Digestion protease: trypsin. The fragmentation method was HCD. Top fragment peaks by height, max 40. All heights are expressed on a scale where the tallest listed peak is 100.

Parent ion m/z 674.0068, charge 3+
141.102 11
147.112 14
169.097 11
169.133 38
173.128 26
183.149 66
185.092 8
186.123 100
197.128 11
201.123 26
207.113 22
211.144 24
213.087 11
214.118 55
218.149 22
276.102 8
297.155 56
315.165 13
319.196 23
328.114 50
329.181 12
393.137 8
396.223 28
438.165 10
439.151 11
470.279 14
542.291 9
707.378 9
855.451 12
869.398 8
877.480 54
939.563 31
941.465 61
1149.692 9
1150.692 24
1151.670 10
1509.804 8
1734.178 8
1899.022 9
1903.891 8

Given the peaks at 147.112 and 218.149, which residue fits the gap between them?
A residue mass of 71.037, that of alanine (A), matches the observed gap of 71.037.

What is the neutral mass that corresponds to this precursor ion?
A neutral mass of 2018.999 Da follows from (m/z − 1.00728) × 3.

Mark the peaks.
| m/z | ion |
|---|---|
| 147.112 | y(1) |
| 218.149 | y(2) |
| 319.196 | y(3) |
| 707.378 | y(6) |
| 941.465 | y(8) |
| 214.118 | b(2) |
| 315.165 | b(3) |
| 542.291 | b(5) |
| 869.398 | b(8) |
| 201.123 | y(2)-17 |
| 877.480 | y(8)-64 |
| 297.155 | b(3)-18 |
| 396.223 | b(4)-18 |
| 186.123 | a(2) |
| 183.149 | int(PI-28) |
| 185.092 | int(PD-28) |
| 211.144 | int(PI) |
| 213.087 | int(PD) |
| 276.102 | int(M(ox)Q) |
| 328.114 | int(PDD) |
| 329.181 | int(TVQ) |

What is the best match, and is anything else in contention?
NVTVQPDDPISFM(ox)QLTAK, confident

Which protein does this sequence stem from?
Coatomer subunit beta (COPB1, P53618), residues 662 to 679.